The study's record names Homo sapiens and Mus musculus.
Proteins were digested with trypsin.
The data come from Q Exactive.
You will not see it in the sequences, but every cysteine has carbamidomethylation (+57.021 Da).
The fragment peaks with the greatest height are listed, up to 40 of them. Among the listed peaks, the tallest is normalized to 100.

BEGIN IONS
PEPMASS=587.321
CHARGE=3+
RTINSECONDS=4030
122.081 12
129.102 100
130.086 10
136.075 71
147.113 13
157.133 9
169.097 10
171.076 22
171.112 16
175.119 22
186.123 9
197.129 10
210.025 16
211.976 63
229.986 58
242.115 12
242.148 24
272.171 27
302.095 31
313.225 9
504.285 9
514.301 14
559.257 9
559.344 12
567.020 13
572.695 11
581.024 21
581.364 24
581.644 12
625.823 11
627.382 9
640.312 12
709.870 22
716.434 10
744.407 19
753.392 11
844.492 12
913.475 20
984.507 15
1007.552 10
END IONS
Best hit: SGKGFYIYQEGVKRK
Estimated confidence: 90%
PTMs: none
Calculated mass: 1758.9417 Da
Protein: Trifunctional enzyme subunit alpha, mitochondrial (HADHA, P40939)
Protein's organism: Homo sapiens
Measured neutral mass: 1758.941 Da
Ion assignments: 129.10 y1-H2O; 130.09 y1-NH3; 136.08 Y immonium; 147.11 y1; 504.29 y8(2+); 581.64 parent-NH3(3+); 640.31 b6; 716.43 y6; 744.41 y12(2+); 753.39 b7; 844.49 y7; 1007.55 y8